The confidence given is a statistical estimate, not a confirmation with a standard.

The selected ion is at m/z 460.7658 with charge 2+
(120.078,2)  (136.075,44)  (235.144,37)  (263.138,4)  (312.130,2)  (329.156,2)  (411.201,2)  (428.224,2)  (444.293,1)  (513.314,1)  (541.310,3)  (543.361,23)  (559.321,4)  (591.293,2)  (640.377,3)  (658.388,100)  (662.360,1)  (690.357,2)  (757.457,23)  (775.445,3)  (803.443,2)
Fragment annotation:
136.075 → imm Y
235.144 → a2
263.138 → b2
329.156 → DGR internal
428.224 → VDGR internal
543.361 → y5
591.293 → b5
640.377 → y6-H2O
658.388 → y6
662.360 → a6
690.357 → b6
757.457 → y7
775.445 → a7
803.443 → b7
Best candidate: YVDGRVLV
Match confidence: 99%
Modified residues: none
Theoretical neutral mass: 919.5127 Da
Backbone bonds with an ion: 6 of 7
Protein: Sodium-coupled neutral amino acid symporter 1 (SLC38A1, Q9H2H9)
Protein positions: 191-198
Protein's organism: Homo sapiens
Order taken from the database: G4-R5

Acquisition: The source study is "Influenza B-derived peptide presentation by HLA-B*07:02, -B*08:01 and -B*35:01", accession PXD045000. The origin of the sample is Homo sapiens. Experimental condition: strain: C1R.B*35:01; material: B-lymphoblastoid cells; genotype: transfected with HLA-B*35:01; treatment: uninfected; extract: HLA class I peptides immunopurified with W6/32 antibody; fraction: pool 7. The samples were not digested with a protease. The mass spectrometer used for acquisition was Q Exactive.